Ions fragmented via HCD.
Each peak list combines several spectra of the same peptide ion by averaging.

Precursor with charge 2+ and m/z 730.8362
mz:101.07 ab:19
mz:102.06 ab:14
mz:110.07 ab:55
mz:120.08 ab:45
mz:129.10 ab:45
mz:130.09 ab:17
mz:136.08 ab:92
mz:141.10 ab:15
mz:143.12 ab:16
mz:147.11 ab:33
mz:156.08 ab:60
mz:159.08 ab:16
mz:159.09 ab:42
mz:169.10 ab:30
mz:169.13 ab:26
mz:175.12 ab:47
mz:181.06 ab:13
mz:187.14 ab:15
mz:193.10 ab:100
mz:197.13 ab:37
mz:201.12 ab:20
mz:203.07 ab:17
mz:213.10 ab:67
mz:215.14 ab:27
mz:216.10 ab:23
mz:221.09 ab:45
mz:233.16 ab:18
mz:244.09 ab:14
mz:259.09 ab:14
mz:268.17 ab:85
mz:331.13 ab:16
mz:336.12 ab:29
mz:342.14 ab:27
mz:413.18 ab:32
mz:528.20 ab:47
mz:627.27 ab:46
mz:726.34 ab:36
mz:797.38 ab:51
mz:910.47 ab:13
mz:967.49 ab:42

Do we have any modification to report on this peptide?
Nope.

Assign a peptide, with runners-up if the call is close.
GYDSAGLAVVDAEGH
Match confidence: near certain
Other contenders: none

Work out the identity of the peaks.
156.08	y1
213.10	y2
342.14	y3
413.18	y4
528.20	y5
627.27	y6
726.34	y7
797.38	y8
910.47	y9
967.49	y10
221.09	b2
336.12	b3
193.10	a2
159.08	int SA
203.07	int DS
216.10	int SAG
331.13	int DSAG
102.06	E immonium
110.07	H immonium
136.08	Y immonium

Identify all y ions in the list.
y1, y2, y3, y4, y5, y6, y7, y8, y9 and y10.